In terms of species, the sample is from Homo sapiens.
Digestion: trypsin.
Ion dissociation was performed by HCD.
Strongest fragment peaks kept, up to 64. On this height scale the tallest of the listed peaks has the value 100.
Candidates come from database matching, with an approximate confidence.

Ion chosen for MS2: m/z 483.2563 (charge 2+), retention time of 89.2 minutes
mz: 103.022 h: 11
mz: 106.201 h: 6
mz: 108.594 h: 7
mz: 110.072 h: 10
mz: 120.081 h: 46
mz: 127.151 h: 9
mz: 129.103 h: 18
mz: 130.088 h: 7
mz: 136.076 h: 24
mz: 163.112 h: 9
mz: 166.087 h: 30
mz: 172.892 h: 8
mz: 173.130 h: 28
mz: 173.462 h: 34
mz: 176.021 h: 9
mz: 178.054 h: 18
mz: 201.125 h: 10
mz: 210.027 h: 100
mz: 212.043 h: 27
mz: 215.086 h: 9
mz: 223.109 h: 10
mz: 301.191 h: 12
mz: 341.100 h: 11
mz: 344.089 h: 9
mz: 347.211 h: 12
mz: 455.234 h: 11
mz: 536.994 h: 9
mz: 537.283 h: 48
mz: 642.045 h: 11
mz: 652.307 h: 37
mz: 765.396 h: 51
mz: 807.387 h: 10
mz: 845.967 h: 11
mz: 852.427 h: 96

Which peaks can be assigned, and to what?
537.28 = y4, 652.31 = y5 +D, 765.40 = y6 +L, 852.43 = y7 +S, 201.13 = b2 +IS, 173.13 = a2, 120.08 = F immonium

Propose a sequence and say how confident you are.
- ISLDFNTR (98%)